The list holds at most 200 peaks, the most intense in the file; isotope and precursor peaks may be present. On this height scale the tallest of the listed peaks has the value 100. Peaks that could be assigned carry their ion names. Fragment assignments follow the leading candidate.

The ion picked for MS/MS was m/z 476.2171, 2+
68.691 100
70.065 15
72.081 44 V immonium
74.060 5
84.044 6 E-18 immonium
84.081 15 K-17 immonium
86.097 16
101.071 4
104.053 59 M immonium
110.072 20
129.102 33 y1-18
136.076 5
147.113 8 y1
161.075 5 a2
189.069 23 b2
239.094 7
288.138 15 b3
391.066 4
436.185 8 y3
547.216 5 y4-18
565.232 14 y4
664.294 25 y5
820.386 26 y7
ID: MGVVEC[+57.0215]EK 0.99
PTMs: carbamidomethylation on C6 | Backbone bonds with an ion: 6 of 7 | From protein: Peptidase M24 domain-containing protein (CELE_W08E12.7, Q9N5B3) | Precursor neutral mass: 950.420 Da | Order not shown by the fragments: C6-E7

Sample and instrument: Sample origin: Caenorhabditis elegans. Sample conditions: material: whole animals, neuronal proteins labelled by TurboID; genotype: pkc-1(nj3) loss of function; pan-neuronal TurboID; time: young adult; extract: streptavidin-enriched proteins, total peptides. Protease: trypsin. MS instrument: Q Exactive HF | fragmentation: HCD.